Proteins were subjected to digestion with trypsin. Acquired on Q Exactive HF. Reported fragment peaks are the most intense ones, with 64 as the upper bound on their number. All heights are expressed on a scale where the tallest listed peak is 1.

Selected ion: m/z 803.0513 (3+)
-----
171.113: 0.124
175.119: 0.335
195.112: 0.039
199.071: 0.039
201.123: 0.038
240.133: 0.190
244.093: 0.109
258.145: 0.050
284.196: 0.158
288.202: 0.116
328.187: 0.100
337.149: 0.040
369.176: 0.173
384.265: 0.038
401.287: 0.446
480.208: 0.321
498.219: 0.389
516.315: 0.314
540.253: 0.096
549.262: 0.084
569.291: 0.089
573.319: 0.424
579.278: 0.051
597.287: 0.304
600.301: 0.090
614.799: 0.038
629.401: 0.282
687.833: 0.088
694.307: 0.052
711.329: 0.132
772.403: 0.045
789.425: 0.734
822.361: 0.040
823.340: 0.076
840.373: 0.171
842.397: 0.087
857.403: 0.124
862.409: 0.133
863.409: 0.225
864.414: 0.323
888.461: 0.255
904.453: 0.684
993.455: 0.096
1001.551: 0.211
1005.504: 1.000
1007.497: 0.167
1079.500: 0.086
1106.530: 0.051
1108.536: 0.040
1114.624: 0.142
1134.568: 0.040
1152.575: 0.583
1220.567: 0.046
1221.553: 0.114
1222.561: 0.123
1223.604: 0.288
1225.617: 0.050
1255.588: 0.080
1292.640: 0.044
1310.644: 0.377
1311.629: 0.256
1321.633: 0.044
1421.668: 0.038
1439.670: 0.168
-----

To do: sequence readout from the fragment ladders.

The neutral mass of the precursor (m/z 803.0513, 3+) is 2406.132 Da.

y series, C-terminal residue first, counted from water plus a proton (19.018):
y1 175.119: +156.101 = R
y2 288.202: +113.083 = L/I
y3 401.287: +113.085 = L/I
y4 516.315: +115.028 = D
y5 629.401: +113.086 = L/I
y6 789.425: +160.024 = C(+57.02)
y7 904.453: +115.028 = D
y8 1005.504: +101.051 = T
y9 1152.575: +147.071 = F
y10 1223.604: +71.029 = A
y11 1310.644: +87.040 = S
y12 1439.670: +129.026 = E
Whole peptide (MH+) minus the last y ion: 967.47 = a stretch of undetermined residues

Beginning at a proton (1.007), read the b ions from the N-terminus:
b(n) 369.176: +368.169 = a stretch of undetermined residues
b(n) 498.219: +129.043 = E
b(n) 597.287: +99.068 = V
b(n) 711.329: +114.042 = N
b(n) 840.373: +129.044 = E
b(n) 1255.588: +415.215 = a stretch of undetermined residues

Across the two ladders, b 840.373 to the complement of y 1439.670: 128.10 = K

What the steps support is <gap 368.169>EVNEKESAFTDC[Carbamidomethyl]LDLLR; they leave the rest open. I and L are not distinguished.

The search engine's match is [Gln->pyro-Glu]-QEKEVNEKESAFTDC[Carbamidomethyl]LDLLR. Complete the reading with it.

368.169: [Gln->pyro-Glu]-QEK, 368.170 by calculation
Peptide mass: 2406.137 Da (calculated).

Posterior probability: 99%
Ion assignments: 175.12: y1; 240.13: int. EK-H2O; 244.09: int. NE; 258.15: int. EK; 288.20: y2; 369.18: b3; 384.27: y3-NH3; 401.29: y3; 480.21: b4-H2O; 498.22: b4; 516.32: y4; 540.25: b9-H2O²⁺; 549.26: b9²⁺; 569.29: a5; 579.28: b5-H2O; 597.29: b5; 629.40: y5; 694.31: b6-NH3; 711.33: b6; 772.40: y6-NH3; 789.43: y6; 822.36: b7-H2O; 823.34: b7-NH3; 840.37: b7; 904.45: y7; 1005.50: y8; 1079.50: b9-H2O; 1134.57: y9-H2O; 1152.58: y9; 1223.60: y10; 1255.59: b11; 1292.64: y11-H2O; 1310.64: y11; 1421.67: y12-H2O; 1439.67: y12